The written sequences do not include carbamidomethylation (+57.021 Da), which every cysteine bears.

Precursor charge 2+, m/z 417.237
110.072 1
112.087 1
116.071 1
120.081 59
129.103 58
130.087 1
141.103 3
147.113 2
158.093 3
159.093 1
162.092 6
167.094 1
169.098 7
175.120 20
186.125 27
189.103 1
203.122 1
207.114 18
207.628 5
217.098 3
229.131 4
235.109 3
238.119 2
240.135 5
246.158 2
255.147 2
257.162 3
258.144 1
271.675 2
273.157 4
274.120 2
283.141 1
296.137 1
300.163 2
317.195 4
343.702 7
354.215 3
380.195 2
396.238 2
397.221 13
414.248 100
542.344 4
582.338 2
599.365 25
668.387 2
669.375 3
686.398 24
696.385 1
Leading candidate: FSGKPAAR 99%
Elemental formula: C37H60N12O10
Monoisotopic mass: 832.4555 Da
Share of listed intensity explained: 81%
Backbone bonds with an ion: 7 of 7
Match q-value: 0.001
Protein's organism: Homo sapiens
Measured neutral mass: 832.459 Da
Specificity: one end was not made by the enzyme
Marked peaks:
| m/z | ion |
|---|---|
| 112.09 | imm(R-NH3) |
| 120.08 | imm(F) |
| 141.10 | int. PA-CO |
| 158.09 | y1-NH3 |
| 169.10 | int. PA |
| 175.12 | y1 |
| 186.13 | int. GK |
| 207.11 | a2 |
| 207.63 | y4 2+ |
| 217.10 | b2-H2O |
| 229.13 | y2-NH3 |
| 235.11 | b2 |
| 240.14 | int. PAA |
| 246.16 | y2 |
| 255.15 | int. SGK-H2O |
| 271.68 | y5 2+ |
| 273.16 | int. SGK |
| 274.12 | b3-H2O |
| 317.20 | y3 |
| 343.70 | y7 2+ |
| 354.22 | int. GKPA |
| 396.24 | y4-H2O |
| 397.22 | y4-NH3 |
| 414.25 | y4 |
| 542.34 | y5 |
| 582.34 | y6-NH3 |
| 599.37 | y6 |
| 668.39 | y7-H2O |
| 669.38 | y7-NH3 |
| 686.40 | y7 |

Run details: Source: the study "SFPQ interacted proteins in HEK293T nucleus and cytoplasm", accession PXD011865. Source organism: Homo sapiens. Experimental condition: strain: HEK293T; material: nuclear fraction; extract: anti-SFPQ immunoprecipitation. Proteolysis: trypsin. Acquisition: HCD on LTQ Orbitrap Elite.